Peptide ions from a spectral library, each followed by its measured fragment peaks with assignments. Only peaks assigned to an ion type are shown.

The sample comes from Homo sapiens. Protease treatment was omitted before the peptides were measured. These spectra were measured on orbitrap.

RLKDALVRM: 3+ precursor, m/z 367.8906
- 84.081 | 0.547 Imm-K-NH3
- 86.097 | 1.000 Imm-L/I
- 104.053 | 0.093 Imm-M
- 242.196 | 0.043 a2
- 248.155 | 0.097 b4-H2O²⁺
- 257.161 | 0.109 b4²⁺
- 270.192 | 0.052 b2
- 292.679 | 0.046 b5²⁺
- 306.159 | 0.031 y2
- 398.289 | 0.053 b3
- 405.227 | 0.264 y3
- 513.315 | 0.084 b4
- 518.312 | 0.183 y4
- 584.349 | 0.028 b5
- 589.347 | 0.114 y5
- 704.370 | 0.061 y6
Probability correct: 99%